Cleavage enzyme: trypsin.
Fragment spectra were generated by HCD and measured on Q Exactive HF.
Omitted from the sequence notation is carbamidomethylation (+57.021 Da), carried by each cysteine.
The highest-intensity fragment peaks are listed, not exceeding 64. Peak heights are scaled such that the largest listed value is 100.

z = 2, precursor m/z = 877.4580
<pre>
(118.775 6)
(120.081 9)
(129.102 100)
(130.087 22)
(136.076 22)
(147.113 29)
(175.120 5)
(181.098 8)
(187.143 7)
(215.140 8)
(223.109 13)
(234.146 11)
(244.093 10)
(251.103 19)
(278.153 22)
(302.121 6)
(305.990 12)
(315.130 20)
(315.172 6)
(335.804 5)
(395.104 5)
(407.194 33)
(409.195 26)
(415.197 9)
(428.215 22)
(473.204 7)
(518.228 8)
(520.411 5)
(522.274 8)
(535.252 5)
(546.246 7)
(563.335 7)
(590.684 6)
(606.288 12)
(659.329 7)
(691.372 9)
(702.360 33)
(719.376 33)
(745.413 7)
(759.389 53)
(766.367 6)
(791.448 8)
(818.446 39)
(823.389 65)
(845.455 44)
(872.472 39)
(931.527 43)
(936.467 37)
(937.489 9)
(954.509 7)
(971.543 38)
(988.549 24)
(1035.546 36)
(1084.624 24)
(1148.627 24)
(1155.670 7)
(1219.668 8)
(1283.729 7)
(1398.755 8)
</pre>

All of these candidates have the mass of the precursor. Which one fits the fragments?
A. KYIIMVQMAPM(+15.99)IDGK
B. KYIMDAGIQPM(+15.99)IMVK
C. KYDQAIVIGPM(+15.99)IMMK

Which one? C, KYDQAIVIGPM(+15.99)IMMK.

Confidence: almost certain
Fragment annotation:
y1-H2O+	129.102
y1-NH3+	130.087
Y immonium	136.076
y1+	147.113
internal-DQ	244.093
y2+	278.153
internal-DQA	315.130
b3+	407.194
y3+	409.195
internal-DQAI	428.215
b4-NH3+	518.228
y4+	522.274
b4+	535.252
b5+	606.288
b6+	719.376
y7-CH4SO+	759.389
y6+	766.367
b7+	818.446
y7+	823.389
prec-CH4SO++	845.455
y8-CH4SO+	872.472
b8+	931.527
y8+	936.467
y9-CH4SO+	971.543
b9+	988.549
y9+	1035.546
y10-CH4SO+	1084.624
y10+	1148.627
y11-CH4SO+	1155.670
y11+	1219.668
y12-CH4SO+	1283.729
y13-CH4SO+	1398.755